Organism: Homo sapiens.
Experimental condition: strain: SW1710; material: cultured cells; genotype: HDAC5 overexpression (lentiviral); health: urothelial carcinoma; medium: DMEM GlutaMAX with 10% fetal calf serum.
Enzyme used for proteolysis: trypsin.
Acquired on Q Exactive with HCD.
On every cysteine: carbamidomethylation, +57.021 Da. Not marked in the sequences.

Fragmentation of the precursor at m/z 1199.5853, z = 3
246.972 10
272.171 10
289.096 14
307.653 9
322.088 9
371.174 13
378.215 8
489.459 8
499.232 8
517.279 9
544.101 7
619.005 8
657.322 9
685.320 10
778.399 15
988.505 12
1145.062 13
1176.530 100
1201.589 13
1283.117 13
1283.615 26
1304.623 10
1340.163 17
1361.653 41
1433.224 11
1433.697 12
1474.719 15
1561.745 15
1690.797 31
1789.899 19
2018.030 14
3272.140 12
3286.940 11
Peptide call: FSPLCQWLYLEAADIVESLGKPECEEFLPR
Assignment confidence: 0.90
Other contenders: none found
Mods: only the fixed ones
Calculated mass: 3595.7367 Da
Cleavages seen: 12 of 29
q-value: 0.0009
Order taken from the database: F1-L8, E11-A13, D14-I15, P22-L28, P29-R30
Annotated peaks:
y2: 272.171
internal CQ: 289.096
internal PLC: 371.174
internal PLCQ: 499.232
y20^2: 1145.062
y9: 1176.530
y21^2: 1201.589
y22^2: 1283.117
y22^2+i: 1283.615
y10: 1304.623
y11: 1361.653
y12: 1474.719
y13: 1561.745
y14: 1690.797
y15: 1789.899
y17: 2018.030